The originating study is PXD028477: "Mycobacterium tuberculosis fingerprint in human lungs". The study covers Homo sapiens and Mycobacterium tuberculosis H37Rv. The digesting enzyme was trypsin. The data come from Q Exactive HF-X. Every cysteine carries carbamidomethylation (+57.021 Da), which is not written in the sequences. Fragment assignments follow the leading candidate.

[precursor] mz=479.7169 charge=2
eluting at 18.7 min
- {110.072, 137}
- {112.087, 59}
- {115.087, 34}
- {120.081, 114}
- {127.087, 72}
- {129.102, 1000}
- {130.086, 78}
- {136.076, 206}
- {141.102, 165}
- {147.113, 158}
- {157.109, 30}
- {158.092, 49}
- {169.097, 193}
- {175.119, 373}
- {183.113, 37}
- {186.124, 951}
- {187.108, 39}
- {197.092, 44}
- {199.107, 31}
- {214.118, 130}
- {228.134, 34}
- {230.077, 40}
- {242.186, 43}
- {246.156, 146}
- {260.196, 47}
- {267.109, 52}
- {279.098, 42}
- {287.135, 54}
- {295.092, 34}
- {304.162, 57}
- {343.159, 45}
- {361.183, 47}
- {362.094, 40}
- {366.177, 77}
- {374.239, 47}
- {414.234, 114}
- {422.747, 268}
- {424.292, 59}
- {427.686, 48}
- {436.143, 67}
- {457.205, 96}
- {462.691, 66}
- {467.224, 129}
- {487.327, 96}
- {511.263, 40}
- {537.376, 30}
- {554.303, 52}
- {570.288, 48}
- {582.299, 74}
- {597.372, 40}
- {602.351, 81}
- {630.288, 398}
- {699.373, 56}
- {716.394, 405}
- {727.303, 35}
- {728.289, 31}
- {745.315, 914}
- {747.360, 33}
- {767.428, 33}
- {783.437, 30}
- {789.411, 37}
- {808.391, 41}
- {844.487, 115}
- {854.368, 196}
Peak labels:
112.087 imm. R-NH3
136.076 imm. Y
157.109 y(1)-H2O
158.092 y(1)-NH3
175.119 y(1)
186.124 a(2)
197.092 b(2)-NH3
214.118 b(2)
279.098 int. DY
287.135 y(2)-NH3
304.162 y(2)
467.224 y(3)
630.288 y(4)
727.303 y(5)-H2O
728.289 y(5)-NH3
745.315 y(5)
Peptide matches:
- NVDYYER, 0.99
PTMs: none
Calculated mass: 957.4192 Da
Intensity explained: 42%
Bonds covered: 5 of 6
Protein match: Uncharacterized glycosyl hydrolase Rv3401 (Rv3401, P9WN13)
Residues: 613-619
Another precursor seems to contribute: GERPAAPEFPDRHPDAR [z=4] - y(2) 246.156, y(3) 361.183, b(5) 511.263, b(6) 582.299, b(8) 808.391